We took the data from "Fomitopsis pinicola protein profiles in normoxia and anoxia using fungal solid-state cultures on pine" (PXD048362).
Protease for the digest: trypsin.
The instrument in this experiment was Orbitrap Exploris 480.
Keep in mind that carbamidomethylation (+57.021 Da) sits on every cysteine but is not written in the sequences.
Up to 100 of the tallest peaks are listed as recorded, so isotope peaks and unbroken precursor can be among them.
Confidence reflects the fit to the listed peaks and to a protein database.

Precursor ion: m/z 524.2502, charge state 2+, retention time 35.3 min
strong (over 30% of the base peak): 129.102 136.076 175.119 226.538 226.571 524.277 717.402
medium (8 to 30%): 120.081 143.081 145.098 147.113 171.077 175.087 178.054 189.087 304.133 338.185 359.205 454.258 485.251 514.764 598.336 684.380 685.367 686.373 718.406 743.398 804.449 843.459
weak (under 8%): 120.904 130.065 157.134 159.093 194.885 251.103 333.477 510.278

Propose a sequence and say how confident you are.
1. AGSM[Oxidation]SIFYR, 0.99

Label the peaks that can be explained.
immonium F at 120.081, immonium Y at 136.076, y1+ at 175.119, y2+ at 338.185, y3+ at 485.251, y4+ at 598.336, y5+ at 685.367, y5+ 13C at 686.373

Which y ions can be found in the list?
y1, y2, y3, y4 and y5.

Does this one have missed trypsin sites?
No.

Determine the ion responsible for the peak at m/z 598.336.
That peak, m/z 598.336, is y4+: the last 4 residues (IFYR), charge 1+.